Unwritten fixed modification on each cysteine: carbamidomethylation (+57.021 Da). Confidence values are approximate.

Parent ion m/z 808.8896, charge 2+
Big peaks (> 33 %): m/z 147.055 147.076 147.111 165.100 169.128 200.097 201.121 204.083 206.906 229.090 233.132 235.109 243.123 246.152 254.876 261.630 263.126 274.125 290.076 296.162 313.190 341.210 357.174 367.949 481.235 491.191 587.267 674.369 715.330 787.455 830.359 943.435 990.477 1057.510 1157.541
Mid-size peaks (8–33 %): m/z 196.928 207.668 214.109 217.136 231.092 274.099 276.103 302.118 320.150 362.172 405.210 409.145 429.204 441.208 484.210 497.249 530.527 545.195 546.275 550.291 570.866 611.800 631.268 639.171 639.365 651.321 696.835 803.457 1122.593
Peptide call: QAIM[Oxidation]TILDQEPDAR
Confidence: 0.99
Mods: oxidation on M4 | Molecular formula: C67H113N19O25S | Theoretical neutral mass: 1615.7876 Da | Precursor mass error: -14.2 ppm | Explained intensity: 27% | Precursor neutral mass: 1615.765 Da | Residues whose order the peaks leave open: Q1-A2, T5-I6, E10-D12, A13-R14
Peaks accounted for:
y2	246.15
y5	587.27
y6	715.33
y7	830.36
y8	943.44
y10	1157.54
b2	200.10
b3	313.19
b6	674.37
b7	787.46
y4-17	441.21
b3-17	296.16
int LDQ	357.17
int IM[Oxidation]T	362.17

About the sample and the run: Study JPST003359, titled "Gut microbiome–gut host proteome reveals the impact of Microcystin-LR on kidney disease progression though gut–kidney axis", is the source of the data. Sample conditions: treatment: microcystin-LR. Enzyme used for proteolysis: trypsin.